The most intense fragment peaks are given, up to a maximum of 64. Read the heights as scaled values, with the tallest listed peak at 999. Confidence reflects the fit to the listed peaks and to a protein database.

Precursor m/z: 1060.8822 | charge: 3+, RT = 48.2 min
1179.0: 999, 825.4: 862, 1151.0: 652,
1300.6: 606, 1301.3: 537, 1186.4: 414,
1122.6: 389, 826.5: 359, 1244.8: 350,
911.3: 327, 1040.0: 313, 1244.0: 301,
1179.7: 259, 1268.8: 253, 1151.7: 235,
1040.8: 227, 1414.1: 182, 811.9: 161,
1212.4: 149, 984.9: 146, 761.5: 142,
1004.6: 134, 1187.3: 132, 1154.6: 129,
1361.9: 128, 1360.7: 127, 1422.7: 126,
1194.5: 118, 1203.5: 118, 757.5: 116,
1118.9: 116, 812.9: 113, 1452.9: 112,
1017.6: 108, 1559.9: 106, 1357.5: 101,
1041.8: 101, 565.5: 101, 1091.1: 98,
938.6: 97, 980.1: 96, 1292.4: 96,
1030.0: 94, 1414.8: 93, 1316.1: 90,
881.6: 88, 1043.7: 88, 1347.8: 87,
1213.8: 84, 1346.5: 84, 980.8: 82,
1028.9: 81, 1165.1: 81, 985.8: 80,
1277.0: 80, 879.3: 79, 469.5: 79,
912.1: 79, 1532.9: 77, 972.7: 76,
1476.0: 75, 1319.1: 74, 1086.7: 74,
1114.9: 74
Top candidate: LLQNILDAGFQM(ox)PTPIQM(diox)QAIPVMLHGR
Chance of being right: 20%
Other contenders: LLQNILDAGFQM(diox)PTPIQMQAIPVM(ox)LHGR 15%
Localization is not certain.
Ion assignments under the best match: 811.9: y14++, 881.6: b8+, 911.3: y16++, 938.6: b9+, 984.9: y17++, 1151.0: y20++, 1186.4: y21++ or b21++, 1213.8: b11+, 1244.0: y22++, 1300.6: y23++, 1347.8: y24-H2O++, 1360.7: b12+, 1361.9: b12+ isotope, 1414.1: y25++

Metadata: The sample comes from Homo sapiens. CARPID: dCasRx-guided biotin ligase labelling of lncRNA-proximal proteins in HEK293T cells, streptavidin enrichment of biotinylated proteins, digestion and quantitative LC-MS/MS. Conditions of this sample: strain: HEK293T; material: cells; treatment: bait: MALAT1-targeting guide RNA; method: CARPID proximity labelling, LC-MS/MS. The protease used was trypsin. Low-resolution MS/MS; allow 0.5 m/z on fragment masses.